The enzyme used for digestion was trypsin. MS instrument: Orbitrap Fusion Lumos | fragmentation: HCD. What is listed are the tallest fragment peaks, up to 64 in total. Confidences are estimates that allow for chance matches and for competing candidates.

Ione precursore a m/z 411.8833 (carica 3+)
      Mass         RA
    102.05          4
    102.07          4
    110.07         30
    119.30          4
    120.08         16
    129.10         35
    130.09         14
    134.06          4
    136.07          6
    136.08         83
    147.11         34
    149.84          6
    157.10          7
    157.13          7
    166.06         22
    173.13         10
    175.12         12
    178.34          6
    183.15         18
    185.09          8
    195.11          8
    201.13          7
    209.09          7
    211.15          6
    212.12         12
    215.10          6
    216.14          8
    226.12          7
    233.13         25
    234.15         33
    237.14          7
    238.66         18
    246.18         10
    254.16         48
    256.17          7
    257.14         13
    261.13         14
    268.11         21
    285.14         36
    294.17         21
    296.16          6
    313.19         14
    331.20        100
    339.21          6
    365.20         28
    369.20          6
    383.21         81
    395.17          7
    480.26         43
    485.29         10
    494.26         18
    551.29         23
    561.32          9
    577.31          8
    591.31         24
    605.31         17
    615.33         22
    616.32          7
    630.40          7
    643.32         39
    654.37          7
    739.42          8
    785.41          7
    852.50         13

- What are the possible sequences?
  RPQ[Deamidated]PYPYPSK
Reliability: almost certain

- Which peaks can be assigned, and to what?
  331.20  y3
136.08  Imm-Y
383.21  b3
254.16  b2
480.26  b4
643.32  b5
129.10  y1-H2O
147.11  y1
234.15  y2
365.20  b3-H2O
233.13  internal PY-CO
591.31  y5
615.33  a5
494.26  y4
130.09  y1-NH3
261.13  internal PY
313.19  y3-H2O
185.09  internal PS
216.14  y2-H2O
237.14  b2-NH3
157.10  y3-H2O^2
296.16  y5^2

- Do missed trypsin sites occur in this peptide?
  Count: 0.

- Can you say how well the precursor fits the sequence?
  The calculated m/z is 411.8803, so the error is +7.4 ppm.

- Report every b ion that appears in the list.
  b2, b3, b4 and b5.

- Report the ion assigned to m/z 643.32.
  The ion at m/z 643.32 is b5, corresponding to the first 5 residues (RPQPY), charge 1+.